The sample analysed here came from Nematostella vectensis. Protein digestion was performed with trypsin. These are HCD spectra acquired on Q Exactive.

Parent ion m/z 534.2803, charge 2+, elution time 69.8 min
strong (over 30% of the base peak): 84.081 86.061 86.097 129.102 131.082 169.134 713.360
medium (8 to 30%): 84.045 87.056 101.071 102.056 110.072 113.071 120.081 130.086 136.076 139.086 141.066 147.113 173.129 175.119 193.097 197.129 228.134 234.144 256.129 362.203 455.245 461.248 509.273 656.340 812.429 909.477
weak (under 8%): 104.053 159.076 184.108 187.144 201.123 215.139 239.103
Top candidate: [+57.0215]-TPVGFFQSK
Assignment confidence: moderate, 80%
Other contenders: none close
Precursor neutral mass: 1066.546 Da
Peak assignments:
mz,ion
84.045,Imm-Q-NH3
84.081,Imm-K-NH3
101.071,Imm-Q
120.081,Imm-F
129.102,y1-H2O+
130.086,y1-NH3+
131.082,a1+
147.113,y1+
159.076,b1+
228.134,a2+
234.144,y2+
256.129,b2+
362.203,y3+
455.245,y8++
509.273,y4+
656.340,y5+
713.360,y6+
812.429,y7+
909.477,y8+